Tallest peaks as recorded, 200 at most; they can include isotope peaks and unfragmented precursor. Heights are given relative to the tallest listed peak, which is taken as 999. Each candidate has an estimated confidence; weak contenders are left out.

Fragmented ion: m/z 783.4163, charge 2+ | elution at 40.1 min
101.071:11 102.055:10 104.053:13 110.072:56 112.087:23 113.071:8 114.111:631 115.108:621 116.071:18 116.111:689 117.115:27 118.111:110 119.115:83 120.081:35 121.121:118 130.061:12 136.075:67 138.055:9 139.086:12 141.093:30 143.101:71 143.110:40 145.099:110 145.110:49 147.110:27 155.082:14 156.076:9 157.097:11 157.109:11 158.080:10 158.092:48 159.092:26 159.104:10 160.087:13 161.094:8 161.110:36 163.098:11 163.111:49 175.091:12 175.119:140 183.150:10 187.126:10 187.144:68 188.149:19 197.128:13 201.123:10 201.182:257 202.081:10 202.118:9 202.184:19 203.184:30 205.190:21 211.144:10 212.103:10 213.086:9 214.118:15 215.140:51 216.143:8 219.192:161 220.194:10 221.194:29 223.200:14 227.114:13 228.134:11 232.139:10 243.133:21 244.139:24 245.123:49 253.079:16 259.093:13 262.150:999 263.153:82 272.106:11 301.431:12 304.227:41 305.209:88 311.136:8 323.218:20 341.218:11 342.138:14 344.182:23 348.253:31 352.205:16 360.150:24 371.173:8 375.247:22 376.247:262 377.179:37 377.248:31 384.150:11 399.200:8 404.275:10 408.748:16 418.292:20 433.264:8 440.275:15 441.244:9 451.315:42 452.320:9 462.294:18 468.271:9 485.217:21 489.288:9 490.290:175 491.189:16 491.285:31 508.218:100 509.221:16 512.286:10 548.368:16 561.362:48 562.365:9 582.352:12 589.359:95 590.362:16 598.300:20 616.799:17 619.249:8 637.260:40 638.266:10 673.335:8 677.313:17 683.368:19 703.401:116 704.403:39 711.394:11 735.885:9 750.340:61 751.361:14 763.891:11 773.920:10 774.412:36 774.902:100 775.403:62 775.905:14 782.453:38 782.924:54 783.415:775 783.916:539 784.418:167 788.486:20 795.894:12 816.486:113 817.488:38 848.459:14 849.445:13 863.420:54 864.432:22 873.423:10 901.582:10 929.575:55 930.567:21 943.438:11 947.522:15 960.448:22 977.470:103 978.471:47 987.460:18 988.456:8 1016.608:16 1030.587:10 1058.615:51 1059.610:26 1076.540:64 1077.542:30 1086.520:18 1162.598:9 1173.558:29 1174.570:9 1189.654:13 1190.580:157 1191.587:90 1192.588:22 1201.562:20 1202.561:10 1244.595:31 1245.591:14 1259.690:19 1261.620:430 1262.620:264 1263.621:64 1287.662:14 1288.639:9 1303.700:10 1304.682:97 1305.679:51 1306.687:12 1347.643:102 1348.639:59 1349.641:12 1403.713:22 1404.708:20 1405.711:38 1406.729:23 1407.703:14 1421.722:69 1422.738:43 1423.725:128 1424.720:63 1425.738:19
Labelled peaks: {"175.119": "y1+", "262.150": "y2+", "377.179": "y3+", "508.218": "y4+", "637.260": "y5+", "750.340": "y6+", "863.420": "y7+", "977.470": "y8+", "1076.540": "y9+", "1190.580": "y10+", "376.247": "b1+", "490.290": "b2+", "589.359": "b3+", "703.401": "b4+", "816.486": "b5+", "929.575": "b6+", "1058.615": "b7+", "1189.654": "b8+", "1304.682": "b9+", "157.109": "y1-H2O+", "158.092": "y1-NH3+", "244.139": "y2-H2O+", "245.123": "y2-NH3+", "360.150": "y3-NH3+", "491.189": "y4-NH3+", "619.249": "y5-H2O+", "960.448": "y8-NH3+", "1173.558": "y10-NH3+", "1287.662": "b9-NH3+", "348.253": "a1+", "462.294": "a2+", "561.362": "a3+", "788.486": "a5+", "901.582": "a6+", "774.412": "precursor-H2O++", "774.902": "precursor-NH3++", "783.415": "precursor++", "214.118": "internal NV", "215.140": "internal LE-CO", "228.134": "internal NL", "243.133": "internal LE", "341.218": "internal NLL", "441.244": "internal NVNL", "102.055": "Imm-E", "104.053": "Imm-M", "112.087": "Imm-R-NH3", "305.209": "intact tag", "114.111": "reporter", "115.108": "reporter", "116.111": "reporter", "117.115": "reporter", "118.111": "reporter", "119.115": "reporter", "121.121": "reporter", "216.143": "internal LE-CO M+1", "263.153": "y2+ M+1", "377.248": "b1+ M+1", "509.221": "y4+ M+1", "562.365": "a3+ M+1", "590.362": "b3+ M+1", "638.266": "y5+ M+1", "704.403": "b4+ M+1", "775.403": "precursor-NH3++ M+1", "775.905": "precursor-NH3++ M+2", "783.916": "precursor++ M+1", "784.418": "precursor++ M+2", "817.488": "b5+ M+1", "978.471": "y8+ M+1", "1059.610": "b7+ M+1", "1077.542": "y9+ M+1", "1174.570": "y10-NH3+ M+1", "1191.587": "y10+ M+1", "1192.588": "y10+ M+2", "1305.679": "b9+ M+1", "1306.687": "b9+ M+2"}
ID: [+304.2054]-ANVNLLEMDSR
Certainty: 99%
Modifications: an iTRAQ 8-plex tag on the N-terminus; Chemical formula: C58[13C]7H112N19[15N]O22S; Intensity explained: 67%; Bonds covered: 10 of 10; Protein match: Uncharacterized protein (C7M84_002121, A0A423TRU5); Location: 661-671; Species: Penaeus vannamei; Neutral mass: 1564.818 Da; Residues the ladder does not order: none

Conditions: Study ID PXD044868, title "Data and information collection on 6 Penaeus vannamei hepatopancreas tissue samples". The analysed material came from Penaeus vannamei. Recorded for this sample: material: hepatopancreas; treatment: white spot syndrome virus infection; time: 12 h post infection. The enzyme used for digestion was trypsin. The instrument used was Q Exactive HF.